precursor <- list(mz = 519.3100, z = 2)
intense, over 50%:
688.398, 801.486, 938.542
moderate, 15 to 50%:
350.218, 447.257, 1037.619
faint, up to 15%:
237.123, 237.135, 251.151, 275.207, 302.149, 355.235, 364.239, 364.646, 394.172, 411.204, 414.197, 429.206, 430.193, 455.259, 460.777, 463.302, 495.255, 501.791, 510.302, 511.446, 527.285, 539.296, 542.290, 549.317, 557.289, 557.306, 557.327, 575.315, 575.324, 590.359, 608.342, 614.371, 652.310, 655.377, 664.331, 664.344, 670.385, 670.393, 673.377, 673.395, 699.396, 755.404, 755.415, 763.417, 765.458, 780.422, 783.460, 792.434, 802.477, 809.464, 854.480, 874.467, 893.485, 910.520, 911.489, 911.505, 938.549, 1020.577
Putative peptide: VHIIQGDKK
Conf.: 99%
Monoisotopic mass: 1036.6029 Da | Error: +2.4 ppm | Share of listed intensity explained: 58% | Bond coverage: 6 of 8 | From protein: T9SS C-terminal target domain-containing protein (D1632_13800, A0A3M7L7E8) | Position in protein: 416-424 | Organism: Chryseobacterium nematophagum | Precursor neutral mass: 1036.605 Da | Stretches of unproven order: G6-D7
What each peak is: y7 = 801.486, y6 = 688.398, y8 = 938.542, b3 = 350.218, y4 = 447.257, y5-H2O = 557.306, b7 = 763.417, y6-H2O = 670.385, b4 = 463.302, b2 = 237.135, IQGD internal = 414.197, y5 = 575.315, prec-H2O^2 = 510.302, QGDK internal = 429.206, HI internal = 251.151, y2 = 275.207, IIQ internal = 355.235

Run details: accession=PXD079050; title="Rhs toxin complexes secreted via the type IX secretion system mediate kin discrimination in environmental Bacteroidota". Taxon: Chryseobacterium nematophagum. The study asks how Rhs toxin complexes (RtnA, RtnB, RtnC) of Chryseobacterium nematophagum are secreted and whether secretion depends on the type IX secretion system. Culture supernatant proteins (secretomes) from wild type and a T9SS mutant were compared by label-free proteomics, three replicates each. Enzymatic digestion was performed using trypsin. The instrument in this experiment was timsTOF HT.